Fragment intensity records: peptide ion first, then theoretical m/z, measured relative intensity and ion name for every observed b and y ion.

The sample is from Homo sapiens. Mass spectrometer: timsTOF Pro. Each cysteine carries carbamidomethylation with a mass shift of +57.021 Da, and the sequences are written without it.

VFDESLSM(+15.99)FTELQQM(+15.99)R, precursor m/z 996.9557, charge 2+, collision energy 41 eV
pk 322.1544 5674 <y2>
pk 450.2129 10000 <y3>
pk 491.2137 7500 <b4>
pk 578.2457 4136 <b5>
pk 578.2715 5000 <y4>
pk 691.3297 4712 <b6>
pk 691.3556 7021 <y5>
pk 778.3618 2307 <b7>
pk 820.3982 1154 <y6>
pk 921.4459 2404 <y7>
pk 925.3972 4424 <b8>
pk 1068.5143 3943 <y8>
pk 1072.4656 3269 <b9>
pk 1215.5497 3655 <y9>
pk 1302.5817 2115 <y10>
pk 1415.6399 2212 <b12>
pk 1502.6978 1058 <y12>

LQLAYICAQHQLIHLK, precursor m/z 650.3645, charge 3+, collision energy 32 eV
pk 242.1499 6963 <b2>
pk 355.2340 10000 <b3>
pk 397.2558 2532 <y3>
pk 623.4239 4683 <y5>
pk 751.4825 4050 <y6>
pk 762.4112 6074 <y12 2+>
pk 854.4718 2279 <y14 2+>
pk 888.5414 2659 <y7>
pk 1198.6038 4683 <b10>
pk 1247.6677 8481 <y10>

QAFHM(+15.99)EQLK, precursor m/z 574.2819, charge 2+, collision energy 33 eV
pk 260.1969 1696 <y2>
pk 347.1714 2491 <b3>
pk 388.2554 1765 <y3>
pk 484.2303 761 <b4>
pk 517.2980 2041 <y4>
pk 631.2657 761 <b5>
pk 664.3334 2457 <y5>
pk 760.3083 1833 <b6>
pk 801.3923 10000 <y6>
pk 888.3669 2976 <b7>
pk 948.4608 900 <y7>
pk 1001.4509 1349 <b8>
pk 1019.4979 831 <y8>

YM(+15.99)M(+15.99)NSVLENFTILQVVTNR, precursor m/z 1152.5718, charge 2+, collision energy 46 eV
pk 289.1619 10000 <y2>
pk 311.1060 5205 <b2>
pk 390.2096 7686 <y3>
pk 458.1414 2893 <b3>
pk 489.2780 6528 <y4>
pk 572.1843 2561 <b4>
pk 588.3464 4792 <y5>
pk 716.4050 4133 <y6>
pk 758.2848 3389 <b6>
pk 829.4890 5786 <y7>
pk 871.3688 992 <b7>
pk 942.5731 4380 <y8>
pk 1000.4114 1157 <b8>
pk 1043.6207 7935 <y9>
pk 1190.6892 826 <y10>
pk 1261.5228 2561 <b10>
pk 1304.7321 4629 <y11>
pk 1433.7747 1901 <y12>

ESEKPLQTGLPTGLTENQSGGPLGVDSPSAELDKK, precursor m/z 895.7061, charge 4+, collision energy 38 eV
pk 275.2078 4956 <y2>
pk 346.1245 6196 <b3>
pk 390.2347 3982 <y3>
pk 457.2349 4956 <b8 2+>
pk 485.7456 10000 <b9 2+>
pk 542.2877 4336 <b10 2+>
pk 545.2748 7876 <y10 2+>
pk 571.2722 4956 <b5>
pk 594.8090 7256 <y11 2+>
pk 623.3197 7344 <y12 2+>
pk 632.3614 4160 <y5>
pk 669.8486 7080 <b13 2+>
pk 684.3563 974 <b6>
pk 728.3881 5308 <y14 2+>
pk 785.4096 2654 <y16 2+>
pk 790.4305 2920 <y7>
pk 812.4149 3806 <b7>
pk 828.9256 4868 <y17 2+>
pk 841.4358 1947 <b16 2+>
pk 887.4833 3186 <y8>
pk 892.9549 5132 <y18 2+>
pk 898.4573 4248 <b17 2+>
pk 913.4625 6284 <b8>
pk 949.9763 4336 <y19 2+>
pk 970.4840 3628 <b9>
pk 974.5153 1947 <y9>
pk 1006.0026 5664 <b19 2+>
pk 1065.0215 4248 <y21 2+>
pk 1083.5681 3274 <b10>
pk 1089.5422 4868 <y10>
pk 1111.5504 974 <b22 2+>
pk 1121.5635 3186 <y22 2+>
pk 1150.0742 7964 <y23 2+>
pk 1200.5980 1858 <y24 2+>
pk 1245.6321 2654 <y12>
pk 1249.1245 3008 <y25 2+>
pk 1569.8119 4070 <y16>

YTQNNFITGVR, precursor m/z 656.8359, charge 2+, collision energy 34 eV
pk 265.1183 3184 <b2>
pk 331.2088 2249 <y3>
pk 393.1768 1211 <b3>
pk 432.2565 6055 <y4>
pk 545.3406 10000 <y5>
pk 621.2627 1592 <b5>
pk 692.4090 7822 <y6>
pk 768.3311 1418 <b6>
pk 806.4519 2284 <y7>
pk 920.4948 4119 <y8>
pk 1048.5535 381 <y9>
pk 1149.6011 346 <y10>

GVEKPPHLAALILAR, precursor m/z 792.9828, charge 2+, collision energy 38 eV
pk 286.1397 5088 <b3>
pk 359.2401 5171 <y3>
pk 414.2347 5088 <b4>
pk 472.3242 5000 <y4>
pk 511.2875 6206 <b5>
pk 585.4083 10000 <y5>
pk 608.3402 2844 <b6>
pk 656.4454 3794 <y6>
pk 727.4825 1982 <y7>
pk 745.3992 5000 <b7>
pk 840.5665 2844 <y8>
pk 858.4832 2156 <b8>
pk 977.6255 3879 <y9>
pk 1000.5574 4138 <b10>
pk 1074.6782 5088 <y10>
pk 1113.6415 3018 <b11>
pk 1171.7310 3794 <y11>
pk 1299.8259 1121 <y12>

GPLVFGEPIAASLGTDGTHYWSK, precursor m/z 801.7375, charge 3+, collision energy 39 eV
pk 268.1656 9346 <b3>
pk 367.2340 3792 <b4>
pk 420.2242 6665 <y3>
pk 497.2249 5161 <y8 2+>
pk 514.3024 4248 <b5>
pk 547.7487 3726 <y9 2+>
pk 576.2595 5293 <y10 2+>
pk 583.2875 10000 <y4>
pk 632.8015 3333 <y11 2+>
pk 676.3175 3203 <y12 2+>
pk 700.3665 3594 <b7>
pk 720.3464 2615 <y5>
pk 747.3546 9478 <y14 2+>
pk 797.4192 4182 <b8>
pk 852.4230 7319 <y16 2+>
pk 878.4155 6143 <y7>
pk 910.5033 4380 <b9>
pk 945.4551 1699 <y18 2+>
pk 981.5404 2744 <b10>
pk 993.4424 2418 <y8>
pk 1018.9893 5425 <y19 2+>
pk 1052.5775 2418 <b11>
pk 1068.5234 1830 <y20 2+>
pk 1094.4901 2288 <y9>
pk 1125.0656 4443 <y21 2+>
pk 1151.5116 3269 <y10>
pk 1264.5957 4575 <y11>
pk 1351.6277 1503 <y12>
pk 1422.6648 4119 <y13>
pk 1493.7019 3333 <y14>

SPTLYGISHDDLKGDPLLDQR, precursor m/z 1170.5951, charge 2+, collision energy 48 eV
pk 303.1775 10000 <y2>
pk 399.2238 4614 <b4>
pk 619.3086 3845 <b6>
pk 741.4254 5693 <y6>
pk 819.4247 6924 <b8>
pk 856.4523 3230 <y7>
pk 913.4738 4460 <y8>
pk 1071.5105 1846 <b10>
pk 1427.7166 9077 <b13>
pk 1599.7649 3538 <b15>

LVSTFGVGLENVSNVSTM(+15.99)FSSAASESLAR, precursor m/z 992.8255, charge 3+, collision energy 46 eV
pk 213.1598 6136 <b2>
pk 246.1561 6820 <y2>
pk 359.2401 9888 <y3>
pk 446.2722 10000 <y4>
pk 548.3079 5911 <b5>
pk 575.3148 5569 <y5>
pk 605.3293 7274 <b6>
pk 636.7981 8070 <y12 2+>
pk 662.3468 8295 <y6>
pk 687.3219 5794 <y13 2+>
pk 704.3978 6820 <b7>
pk 733.3839 9888 <y7>
pk 761.4192 4885 <b8>
pk 780.3721 7274 <y15 2+>
pk 804.4210 6023 <y8>
pk 837.3936 6478 <y16 2+>
pk 874.5033 5112 <b9>
pk 880.9096 4546 <y17 2+>
pk 891.4531 6248 <y9>
pk 978.4850 5681 <y10>
pk 1003.5459 5112 <b10>
pk 1117.5887 1250 <b11>
pk 1125.5535 1364 <y11>
pk 1339.1423 6023 <y26 2+>
pk 1373.6366 1250 <y13>
pk 1460.6686 2386 <y14>

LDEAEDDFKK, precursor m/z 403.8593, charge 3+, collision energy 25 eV
pk 211.6417 10000 <y3 2+>
pk 275.2078 6694 <y2>
pk 391.1900 4792 <y6 2+>
pk 422.2762 5205 <y3>
pk 537.3031 5205 <y4>
pk 558.2406 7354 <b5>
pk 652.3301 6528 <y5>
pk 781.3727 5039 <y6>
pk 852.4098 8677 <y7>

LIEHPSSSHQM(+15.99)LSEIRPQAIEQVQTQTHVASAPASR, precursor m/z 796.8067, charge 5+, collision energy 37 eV
pk 339.1845 2732 <b6 2+>
pk 356.2180 5405 <b3>
pk 430.2408 7017 <y4>
pk 448.2408 5654 <y9 2+>
pk 493.2769 8945 <b4>
pk 498.7647 3416 <y10 2+>
pk 501.2780 5029 <y5>
pk 558.7753 4224 <b10 2+>
pk 562.7940 4473 <y11 2+>
pk 588.3100 9253 <y6>
pk 613.3178 4285 <y12 2+>
pk 632.2930 5654 <b11 2+>
pk 659.3471 10000 <y7>
pk 677.3471 2236 <y13 2+>
pk 677.3617 5220 <b6>
pk 726.8813 3105 <y14 2+>
pk 758.4155 2795 <y8>
pk 764.3937 4968 <b7>
pk 796.8723 8262 <b14 2+>
pk 851.4258 1615 <b8>
pk 853.4143 3665 <b15 2+>
pk 855.4319 2050 <y16 2+>
pk 895.4744 3230 <y9>
pk 979.9913 2610 <b17 2+>
pk 988.4847 1553 <b9>
pk 996.5221 1615 <y10>
pk 1079.5391 1366 <b19 2+>
pk 1124.5807 2795 <y11>
pk 1200.6024 5464 <b21 2+>
pk 1225.6284 4968 <y12>
pk 1264.6317 3726 <b22 2+>
pk 1353.6870 3291 <y13>